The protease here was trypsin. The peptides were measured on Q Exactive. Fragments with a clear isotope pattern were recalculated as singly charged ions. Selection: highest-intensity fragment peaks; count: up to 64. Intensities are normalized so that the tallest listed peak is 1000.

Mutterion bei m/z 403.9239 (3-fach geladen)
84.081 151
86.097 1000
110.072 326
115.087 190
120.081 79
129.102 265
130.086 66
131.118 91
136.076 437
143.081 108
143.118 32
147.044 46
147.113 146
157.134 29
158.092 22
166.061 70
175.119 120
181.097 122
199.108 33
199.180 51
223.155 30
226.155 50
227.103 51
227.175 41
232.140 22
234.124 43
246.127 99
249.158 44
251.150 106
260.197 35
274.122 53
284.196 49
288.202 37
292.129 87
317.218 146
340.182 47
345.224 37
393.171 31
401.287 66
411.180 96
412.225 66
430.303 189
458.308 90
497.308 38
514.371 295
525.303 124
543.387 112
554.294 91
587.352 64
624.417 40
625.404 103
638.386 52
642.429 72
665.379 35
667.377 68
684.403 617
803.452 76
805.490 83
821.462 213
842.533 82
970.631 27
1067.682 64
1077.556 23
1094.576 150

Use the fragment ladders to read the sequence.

The precursor sits at m/z 403.9239 with charge 3+, so the neutral mass is 1208.750 Da.

y ladder, read from the C-terminal end, beginning with water plus a proton (19.018):
y1 147.113: +128.095 = K
y2 260.197: +113.084 = L/I
y3 317.218: +57.021 = G
y4 430.303: +113.085 = L/I
y5 543.387: +113.084 = L/I
y ion 842.533: +299.146 = a gap consistent with L/I + W
y ion 970.631: +128.098 = K
y ion 1067.682: +97.051 = P
Spacing between the final y ion and MH+: 142.08 = a gap consistent with A + A

The b-ion series, read from the N-terminus, with a start of 1.007 (one proton):
b2 143.081: +142.074 = a gap consistent with A + A
b ion 554.294: +411.213 = a stretch of undetermined residues
b ion 667.377: +113.083 = L/I

Across the two ladders, b 554.294 to the complement of y 842.533: 186.06 = a gap consistent with W, or A + D, or E + G

That gives <142.074>PK<186.06>LLLGLK; these steps do not settle the rest. Any L could be I.

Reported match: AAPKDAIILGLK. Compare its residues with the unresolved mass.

AA weighs 142.074, for the gap of 142.074.
DA weighs 186.064, for the gap of 186.06.
Peptide mass: 1208.749 Da (calculated).

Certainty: 99%
Explained peaks: 84.081 -> Imm-K-NH3; 86.097 -> Imm-L/I; 115.087 -> a2; 129.102 -> y1-H2O; 130.086 -> y1-NH3; 143.081 -> b2; 147.113 -> y1; 260.197 -> y2; 284.196 -> int ILG; 317.218 -> y3; 430.303 -> y4; 525.303 -> int PKDAI; 543.387 -> y5; 554.294 -> b6; 638.386 -> int PKDAII; 667.377 -> b7; 842.533 -> y8; 970.631 -> y9; 1067.682 -> y10